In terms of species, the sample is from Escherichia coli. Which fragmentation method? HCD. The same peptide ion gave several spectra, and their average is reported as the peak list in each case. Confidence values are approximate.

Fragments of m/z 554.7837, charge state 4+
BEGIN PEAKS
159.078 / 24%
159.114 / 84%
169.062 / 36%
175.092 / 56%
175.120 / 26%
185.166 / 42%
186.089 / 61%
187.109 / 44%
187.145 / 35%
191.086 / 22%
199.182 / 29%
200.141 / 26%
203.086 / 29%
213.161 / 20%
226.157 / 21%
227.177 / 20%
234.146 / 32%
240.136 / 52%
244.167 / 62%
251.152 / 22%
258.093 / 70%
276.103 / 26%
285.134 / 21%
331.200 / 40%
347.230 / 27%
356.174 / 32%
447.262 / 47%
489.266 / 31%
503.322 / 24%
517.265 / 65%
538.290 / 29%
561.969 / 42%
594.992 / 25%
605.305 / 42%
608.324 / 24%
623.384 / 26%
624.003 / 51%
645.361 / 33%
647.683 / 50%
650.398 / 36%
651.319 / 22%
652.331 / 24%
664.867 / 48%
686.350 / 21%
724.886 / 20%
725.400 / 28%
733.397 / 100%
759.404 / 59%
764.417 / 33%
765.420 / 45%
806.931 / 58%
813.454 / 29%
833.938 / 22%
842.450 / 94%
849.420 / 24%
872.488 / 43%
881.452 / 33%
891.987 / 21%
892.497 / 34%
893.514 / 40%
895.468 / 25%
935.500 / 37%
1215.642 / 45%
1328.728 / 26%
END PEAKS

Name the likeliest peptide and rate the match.
- GSMASVAFHLNTQLNKGESPK | 99%

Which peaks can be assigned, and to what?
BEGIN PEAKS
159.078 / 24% [AS internal]
159.114 / 84% [SV-CO internal]
169.062 / 36% [unknown]
175.092 / 56% [MA-CO internal]
175.120 / 26% [unknown]
185.166 / 42% [unknown]
186.089 / 61% [unknown]
187.109 / 44% [SV internal]
187.145 / 35% [unknown]
191.086 / 22% [unknown]
199.182 / 29% [unknown]
200.141 / 26% [unknown]
203.086 / 29% [MA internal]
213.161 / 20% [unknown]
226.157 / 21% [y2-H2O]
227.177 / 20% [unknown]
234.146 / 32% [unknown]
240.136 / 52% [unknown]
244.167 / 62% [y2]
251.152 / 22% [HL internal]
258.093 / 70% [b3-H2O]
276.103 / 26% [b3]
285.134 / 21% [FH internal]
331.200 / 40% [y3]
347.230 / 27% [unknown]
356.174 / 32% [AFH internal]
447.262 / 47% [unknown]
489.266 / 31% [y13³⁺]
503.322 / 24% [unknown]
517.265 / 65% [y5]
538.290 / 29% [y14³⁺]
561.969 / 42% [y15³⁺]
594.992 / 25% [y16³⁺]
605.305 / 42% [unknown]
608.324 / 24% [y11²⁺]
623.384 / 26% [unknown]
624.003 / 51% [y17³⁺]
645.361 / 33% [y6]
647.683 / 50% [y18³⁺]
650.398 / 36% [unknown]
651.319 / 22% [unknown]
652.331 / 24% [unknown]
664.867 / 48% [y12²⁺]
686.350 / 21% [unknown]
724.886 / 20% [y13-NH3²⁺]
725.400 / 28% [unknown]
733.397 / 100% [y13²⁺]
759.404 / 59% [y7]
764.417 / 33% [unknown]
765.420 / 45% [unknown]
806.931 / 58% [y14²⁺]
813.454 / 29% [unknown]
833.938 / 22% [y15-NH3²⁺]
842.450 / 94% [y15²⁺]
849.420 / 24% [unknown]
872.488 / 43% [y8]
881.452 / 33% [unknown]
891.987 / 21% [y16²⁺]
892.497 / 34% [y16²⁺ iso1]
893.514 / 40% [unknown]
895.468 / 25% [unknown]
935.500 / 37% [y17²⁺]
1215.642 / 45% [y11]
1328.728 / 26% [y12]
END PEAKS

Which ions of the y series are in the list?
y2, y3, y5, y6, y7, y8, y11, y12, y13, y14, y15, y16, y17 and y18.

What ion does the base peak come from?
The peak at m/z 733.397 is the ion y13²⁺, which here means the last 13 residues (HLNTQLNKGESPK), charge 2+.